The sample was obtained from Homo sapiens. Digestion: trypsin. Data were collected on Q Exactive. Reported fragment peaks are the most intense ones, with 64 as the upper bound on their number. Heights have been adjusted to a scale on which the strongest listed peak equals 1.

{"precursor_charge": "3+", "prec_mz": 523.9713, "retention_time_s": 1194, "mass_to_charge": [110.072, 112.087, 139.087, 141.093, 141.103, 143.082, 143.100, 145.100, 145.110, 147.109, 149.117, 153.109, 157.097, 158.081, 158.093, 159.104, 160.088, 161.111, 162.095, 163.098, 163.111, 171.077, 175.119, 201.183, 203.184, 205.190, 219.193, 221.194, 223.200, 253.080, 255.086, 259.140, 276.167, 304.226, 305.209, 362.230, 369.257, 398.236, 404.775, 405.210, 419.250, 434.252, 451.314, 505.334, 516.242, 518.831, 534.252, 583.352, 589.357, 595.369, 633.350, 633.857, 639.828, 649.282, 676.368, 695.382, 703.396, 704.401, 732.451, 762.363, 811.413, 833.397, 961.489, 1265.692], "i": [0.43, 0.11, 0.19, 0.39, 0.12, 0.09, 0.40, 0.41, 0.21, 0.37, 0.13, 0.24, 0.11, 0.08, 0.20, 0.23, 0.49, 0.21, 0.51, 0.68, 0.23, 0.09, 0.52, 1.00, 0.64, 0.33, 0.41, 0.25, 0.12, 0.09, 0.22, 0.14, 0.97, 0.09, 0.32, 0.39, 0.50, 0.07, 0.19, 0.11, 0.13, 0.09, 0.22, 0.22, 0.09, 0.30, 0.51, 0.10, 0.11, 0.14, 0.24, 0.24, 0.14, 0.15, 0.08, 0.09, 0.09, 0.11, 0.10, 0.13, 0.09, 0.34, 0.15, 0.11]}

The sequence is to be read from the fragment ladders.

The neutral mass is 1568.892 Da for the 3+ precursor at m/z 523.9713.

y fragments, read from the C-terminus, starting with one water and one proton (19.018):
y1 175.119: +156.101 = R
y2 276.167: +101.048 = T
y3 405.210: +129.043 = E
y4 534.252: +129.042 = E
y5 649.282: +115.030 = D
y6 762.363: +113.081 = L/I
y7 833.397: +71.034 = A
What remains between the final y ion and the whole peptide (MH+)? 736.50 = K(+304.21) with the terminal +304.21

The peptide that matches is [+304.2054]-K[+304.2054]ALDEETR, with a calculated mass of 1568.898 Da. These steps cannot tell L from I.

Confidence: 0.99
Peak annotations:
- y1, 175.12
- y2, 276.17
- y3, 405.21
- y4, 534.25
- y5, 649.28
- y6, 762.36
- y7, 833.40
- b1^2, 369.26
- b2^2, 404.78
- b4^2, 518.83
- b5^2, 583.35
- y1-17, 158.09
- y2-17, 259.14
- y4-18, 516.24
- imm(R-17), 112.09